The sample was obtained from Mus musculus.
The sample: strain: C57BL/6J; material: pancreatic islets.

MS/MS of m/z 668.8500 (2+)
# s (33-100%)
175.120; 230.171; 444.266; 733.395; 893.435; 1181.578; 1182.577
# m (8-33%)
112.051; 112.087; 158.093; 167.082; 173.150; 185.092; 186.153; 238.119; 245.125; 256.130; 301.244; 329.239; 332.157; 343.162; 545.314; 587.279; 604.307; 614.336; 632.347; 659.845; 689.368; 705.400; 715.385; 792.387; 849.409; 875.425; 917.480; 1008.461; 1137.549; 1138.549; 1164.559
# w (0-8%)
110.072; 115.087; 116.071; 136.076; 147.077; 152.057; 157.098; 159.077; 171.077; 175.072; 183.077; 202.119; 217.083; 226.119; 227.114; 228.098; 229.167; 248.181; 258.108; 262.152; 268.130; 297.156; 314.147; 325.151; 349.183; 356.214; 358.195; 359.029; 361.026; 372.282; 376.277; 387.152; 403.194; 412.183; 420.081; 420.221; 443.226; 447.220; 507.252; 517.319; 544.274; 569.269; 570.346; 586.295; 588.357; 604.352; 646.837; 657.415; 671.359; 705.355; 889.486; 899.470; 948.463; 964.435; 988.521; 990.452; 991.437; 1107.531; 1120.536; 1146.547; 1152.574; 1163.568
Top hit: [TMT6plex]-VN[Deamidated]TSTPSASSR (0.99)
Modified residues: a TMT 6/10/11-plex tag on the N-terminus and deamidation on N2
Molecular formula: C51[13C]4H94N15[15N]O22
Theoretical neutral mass: 1335.6833 Da
Share of listed intensity explained: 63%
Source protein: Mucin-4 (Muc4, Q8JZM8)
Order taken from the database: none
Labelled peaks: 175.120 y1 +R; 262.152 y2 +S; 349.183 y3 +S; 420.221 y4 +A; 507.252 y5 +S; 604.307 y6 +P; 705.355 y7 +T; 792.387 y8 +S; 893.435 y9 +T; 447.220 y9^2+; 1008.461 y10 +N[Deamidated]; 329.239 b1 +[TMT6plex]-V; 444.266 b2 +N[Deamidated]; 545.314 b3 +T; 632.347 b4 +S; 733.395 b5 +T; 917.480 b7 +PS; 988.521 b8 +A; 158.093 y1-17; 245.125 y2-17; 332.157 y3-17; 403.194 y4-17; 586.295 y6-18; 587.279 y6-17; 875.425 y9-18; 990.452 y10-18; 991.437 y10-17; 614.336 b4-18; 715.385 b5-18; 899.470 b7-18; 301.244 a1; 517.319 a3; 604.352 a4; 705.400 a5; 889.486 a7; 659.845 precursor-18^2+; 147.077 SS-28 internal; 157.098 PS-28 internal; 159.077 SA internal; 167.082 PS-18 internal; 175.072 SS internal; 185.092 PS internal; 217.083 N[Deamidated]T internal; 238.119 PSA-18 internal; 256.130 PSA internal; 343.162 PSAS internal; 112.087 R-17 immonium; 230.171 whole tag